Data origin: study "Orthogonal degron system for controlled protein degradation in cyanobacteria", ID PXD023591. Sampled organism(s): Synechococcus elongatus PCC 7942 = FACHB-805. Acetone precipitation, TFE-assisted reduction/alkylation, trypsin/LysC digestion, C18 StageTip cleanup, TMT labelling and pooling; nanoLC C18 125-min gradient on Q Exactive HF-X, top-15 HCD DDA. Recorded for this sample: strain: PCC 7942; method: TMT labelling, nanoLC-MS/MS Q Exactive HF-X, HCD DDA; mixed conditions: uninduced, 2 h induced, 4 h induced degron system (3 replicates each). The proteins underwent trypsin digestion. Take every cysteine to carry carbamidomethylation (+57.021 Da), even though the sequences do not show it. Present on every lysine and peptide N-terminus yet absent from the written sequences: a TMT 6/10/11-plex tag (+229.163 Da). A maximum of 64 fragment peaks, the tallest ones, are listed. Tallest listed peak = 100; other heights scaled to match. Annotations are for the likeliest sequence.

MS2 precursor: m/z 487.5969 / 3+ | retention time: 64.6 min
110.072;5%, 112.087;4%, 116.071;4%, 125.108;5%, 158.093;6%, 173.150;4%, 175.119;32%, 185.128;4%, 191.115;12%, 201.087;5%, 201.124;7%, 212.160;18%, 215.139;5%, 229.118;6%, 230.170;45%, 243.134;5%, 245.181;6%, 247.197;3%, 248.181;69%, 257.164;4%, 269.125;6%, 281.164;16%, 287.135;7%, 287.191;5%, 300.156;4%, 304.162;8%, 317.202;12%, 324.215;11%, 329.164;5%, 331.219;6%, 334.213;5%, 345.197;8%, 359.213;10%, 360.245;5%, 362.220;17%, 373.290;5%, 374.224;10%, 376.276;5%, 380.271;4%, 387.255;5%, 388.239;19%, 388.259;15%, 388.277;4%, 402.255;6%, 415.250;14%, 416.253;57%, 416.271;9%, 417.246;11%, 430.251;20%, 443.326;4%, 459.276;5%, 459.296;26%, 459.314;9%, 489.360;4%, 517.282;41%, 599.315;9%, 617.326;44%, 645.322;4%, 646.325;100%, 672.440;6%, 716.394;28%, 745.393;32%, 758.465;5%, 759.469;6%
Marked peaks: imm. R-NH3 = 112.09, y1-NH3 = 158.09, y1 = 175.12, internal AL = 185.13, internal AE = 201.09, internal EV-CO = 201.12, internal LE-CO = 215.14, internal EV = 229.12, whole tag = 230.17, internal LE = 243.13, y2-NH3 = 287.14, internal VEA = 300.16, y2 = 304.16, b1 = 317.20, a2 = 360.25, b2 = 388.24, y3 = 417.25, b3 = 517.28, y5-H2O = 599.32, y5 = 617.33, b4 = 646.33, y6 = 716.39, b5 = 745.39
Sequence: SAEEVVEALER
P(correct): 99%
Close rivals: none
Calculated mass: 1459.7721 Da; Precursor error: -2.2 ppm; Share of listed intensity explained: 50%; Bond coverage: 9 of 10; Protein: DNA-directed RNA polymerase subunit alpha (rpoA, Q31L30); Residues: 288-298